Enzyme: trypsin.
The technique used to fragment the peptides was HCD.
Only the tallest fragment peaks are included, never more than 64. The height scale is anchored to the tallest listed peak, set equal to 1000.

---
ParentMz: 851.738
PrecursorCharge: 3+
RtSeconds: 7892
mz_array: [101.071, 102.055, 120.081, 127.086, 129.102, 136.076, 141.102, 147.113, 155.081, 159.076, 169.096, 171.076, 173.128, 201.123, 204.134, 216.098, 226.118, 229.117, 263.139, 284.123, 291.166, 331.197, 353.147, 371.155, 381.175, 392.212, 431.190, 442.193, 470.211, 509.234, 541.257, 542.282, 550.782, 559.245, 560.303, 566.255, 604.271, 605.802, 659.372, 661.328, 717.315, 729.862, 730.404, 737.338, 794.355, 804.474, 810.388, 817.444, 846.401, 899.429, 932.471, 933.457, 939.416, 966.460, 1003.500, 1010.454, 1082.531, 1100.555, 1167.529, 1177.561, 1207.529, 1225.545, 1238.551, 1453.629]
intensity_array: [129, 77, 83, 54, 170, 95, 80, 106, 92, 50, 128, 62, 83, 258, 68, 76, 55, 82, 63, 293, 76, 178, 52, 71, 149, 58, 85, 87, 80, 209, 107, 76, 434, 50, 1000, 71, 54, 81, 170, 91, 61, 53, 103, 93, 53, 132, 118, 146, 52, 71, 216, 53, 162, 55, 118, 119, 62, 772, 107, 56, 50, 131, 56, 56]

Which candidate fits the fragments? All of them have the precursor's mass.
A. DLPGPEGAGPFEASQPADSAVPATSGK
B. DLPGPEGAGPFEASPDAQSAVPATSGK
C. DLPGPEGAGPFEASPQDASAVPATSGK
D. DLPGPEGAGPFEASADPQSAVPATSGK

A
b and y ion matches: 17 for A, 13 for B, 14 for C and 13 for D.

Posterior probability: 0.99
Ion assignments: 101.071 Imm-Q, 102.055 Imm-E, 120.081 Imm-F, 127.086 internal PG-CO, 129.102 y1-H2O, 141.102 internal PA-CO, 147.113 y1, 155.081 internal PG, 159.076 internal AS, 169.096 internal PA, 201.123 a2, 204.134 y2, 216.098 internal SQ, 226.118 internal QP, 229.117 b2, 284.123 internal GPE, 291.166 y3, 371.155 internal PADS, 381.175 internal PGPE, 392.212 y4, 431.190 internal GPFE, 442.193 internal PADSA, 509.234 internal PGPEGA, 541.257 internal PADSAV, 550.782 y12^2, 560.303 y6, 605.802 y13-H2O^2, 659.372 y7, 730.404 y8, 737.338 b8, 794.355 b9, 817.444 y9, 932.471 y10, 1003.500 y11, 1082.531 y12-H2O, 1100.555 y12, 1167.529 b12, 1238.551 b13